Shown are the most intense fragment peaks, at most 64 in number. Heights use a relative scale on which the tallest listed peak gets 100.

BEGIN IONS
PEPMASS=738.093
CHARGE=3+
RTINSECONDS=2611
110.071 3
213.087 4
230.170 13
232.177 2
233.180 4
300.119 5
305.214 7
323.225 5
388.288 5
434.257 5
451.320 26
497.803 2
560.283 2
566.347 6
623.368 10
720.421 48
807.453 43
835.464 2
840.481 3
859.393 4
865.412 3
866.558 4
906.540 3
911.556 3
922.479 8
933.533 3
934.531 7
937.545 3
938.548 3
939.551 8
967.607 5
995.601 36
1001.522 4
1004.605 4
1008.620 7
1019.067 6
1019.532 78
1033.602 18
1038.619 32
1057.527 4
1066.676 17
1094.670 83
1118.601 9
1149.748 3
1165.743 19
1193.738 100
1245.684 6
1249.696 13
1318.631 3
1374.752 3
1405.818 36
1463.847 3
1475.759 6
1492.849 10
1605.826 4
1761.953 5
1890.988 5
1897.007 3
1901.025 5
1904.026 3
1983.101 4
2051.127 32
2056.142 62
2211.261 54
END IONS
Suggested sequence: (+304.21)-EK(+304.21)EVVPDSPGDK(+304.21)
Assignment confidence: very strong
Chemical formula: C79[13C]21H165N17[15N]6O31
Calculated mass: 2211.2568 Da
Backbone bonds with an ion: 11 of 11
Stretches of unproven order: none
Peak labels: 451.32 is y1; 566.35 is y2; 623.37 is y3; 720.42 is y4; 807.45 is y5; 922.48 is y6; 1019.53 is y7; 1118.60 is y8; 434.26 is b1; 866.56 is b2; 995.60 is b3; 1094.67 is b4; 1193.74 is b5; 1405.82 is b7; 1492.85 is b8; 1761.95 is b11; 1001.52 is y7-H2O; 967.61 is a3; 1066.68 is a4; 1165.74 is a5; 213.09 is int(PD); 300.12 is int(PDS); 305.21 is intact tag

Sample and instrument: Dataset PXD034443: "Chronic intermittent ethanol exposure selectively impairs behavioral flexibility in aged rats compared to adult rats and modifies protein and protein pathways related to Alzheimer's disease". Sample from Rattus norvegicus. Conditions of this sample: material: hippocampus; time: young adult (8 weeks old at start); tmt mix: ethanol gavage and water gavage rats; fraction: 21. The digestion used trypsin. Mass spectrometer: Q Exactive HF.